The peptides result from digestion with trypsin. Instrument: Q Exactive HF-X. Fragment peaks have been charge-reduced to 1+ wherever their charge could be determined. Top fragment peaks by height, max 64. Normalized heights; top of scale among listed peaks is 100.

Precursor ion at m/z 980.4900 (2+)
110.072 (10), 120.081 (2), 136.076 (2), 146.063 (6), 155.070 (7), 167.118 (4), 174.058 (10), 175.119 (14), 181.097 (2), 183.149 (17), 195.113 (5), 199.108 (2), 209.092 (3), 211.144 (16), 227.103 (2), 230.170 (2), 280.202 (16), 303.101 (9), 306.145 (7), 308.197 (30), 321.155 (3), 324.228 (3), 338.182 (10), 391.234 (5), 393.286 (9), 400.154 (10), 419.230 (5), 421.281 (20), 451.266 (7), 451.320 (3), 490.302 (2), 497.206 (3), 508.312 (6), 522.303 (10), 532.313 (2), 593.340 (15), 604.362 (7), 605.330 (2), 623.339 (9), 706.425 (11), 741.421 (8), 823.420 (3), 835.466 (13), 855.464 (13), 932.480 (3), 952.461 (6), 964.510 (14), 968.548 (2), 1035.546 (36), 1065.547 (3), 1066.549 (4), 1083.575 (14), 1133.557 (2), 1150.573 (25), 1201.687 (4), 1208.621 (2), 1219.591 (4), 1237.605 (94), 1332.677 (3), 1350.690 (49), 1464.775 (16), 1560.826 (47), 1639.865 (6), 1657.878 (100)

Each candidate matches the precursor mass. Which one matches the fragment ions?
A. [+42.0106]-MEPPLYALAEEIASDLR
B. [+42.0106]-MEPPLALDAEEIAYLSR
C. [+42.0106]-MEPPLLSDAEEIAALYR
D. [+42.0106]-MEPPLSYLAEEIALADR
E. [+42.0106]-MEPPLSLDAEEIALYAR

C
b and y ions with a match: 9 for A, 8 for B, 18 for C, 8 for D and 15 for E.

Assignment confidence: near certain
Fragment ions: y1 at 175.119; y2 at 338.182; y3 at 451.266; y4 at 522.303; y5 at 593.340; y6 at 706.425; y7 at 835.466; y8 at 964.510; y9 at 1035.546; y10 at 1150.573; y11 at 1237.605; y12 at 1350.690; y14 at 1560.826; y15 at 1657.878; b1 at 174.058; b2 at 303.101; b3 at 400.154; b4 at 497.206; y2-NH3 at 321.155; y10-NH3 at 1133.557; y11-H2O at 1219.591; y12-H2O at 1332.677; y15-H2O at 1639.865; a1 at 146.063; int PP-CO at 167.118; int PL-CO at 183.149; int PP at 195.113; int EP-CO at 199.108; int EP-H2O at 209.092; int PL at 211.144; int EP at 227.103; int PPL at 308.197; int PLL at 324.228; int AALY at 419.230; int PPLL at 421.281; int PPLLS at 508.312; int PPLLSD at 623.339; imm Y at 136.076